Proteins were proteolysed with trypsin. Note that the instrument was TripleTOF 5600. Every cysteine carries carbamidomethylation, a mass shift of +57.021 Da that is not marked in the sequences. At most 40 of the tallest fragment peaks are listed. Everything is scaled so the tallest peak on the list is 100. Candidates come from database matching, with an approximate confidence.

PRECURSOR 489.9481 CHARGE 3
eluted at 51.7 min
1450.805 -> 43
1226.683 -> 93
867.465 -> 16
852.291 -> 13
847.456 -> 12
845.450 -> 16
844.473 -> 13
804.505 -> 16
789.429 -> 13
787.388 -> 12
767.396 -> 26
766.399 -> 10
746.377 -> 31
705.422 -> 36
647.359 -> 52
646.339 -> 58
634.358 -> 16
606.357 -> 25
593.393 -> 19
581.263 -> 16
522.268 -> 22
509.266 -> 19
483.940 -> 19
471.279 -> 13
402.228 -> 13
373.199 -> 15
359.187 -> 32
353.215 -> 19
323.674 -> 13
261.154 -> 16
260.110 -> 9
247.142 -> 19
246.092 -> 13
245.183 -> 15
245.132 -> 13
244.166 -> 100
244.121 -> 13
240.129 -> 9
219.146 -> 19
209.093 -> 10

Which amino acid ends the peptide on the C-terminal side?
The residue is lysine (K).

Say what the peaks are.
261.154 y2 +NK, 606.357 y5 +VFV, 705.422 y6 +V, 353.215 y6 2+, 471.279 y8 2+ +HV, 1226.683 y11 +GVE, 509.266 b5-H2O, 746.377 b7-NH3, 373.199 b7-H2O 2+, 845.450 b8-NH3, 483.940 precursor-H2O 3+, 219.146 VF-CO internal, 247.142 VF internal

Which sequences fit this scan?
- QIGVEHVVVFVNK - 0.99

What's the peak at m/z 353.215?
Assignment for m/z 353.215: y6 2+, i.e. the last 6 residues (VVFVNK), charge 2+.

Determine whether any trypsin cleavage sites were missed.
Missed sites: 0.

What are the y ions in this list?
y2, y5, y6, y8 and y11.

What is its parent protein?
Elongation factor Tu (LOC110487430, A0A8C7PEZ1), residues 178 to 190 (shared; other genes: 1).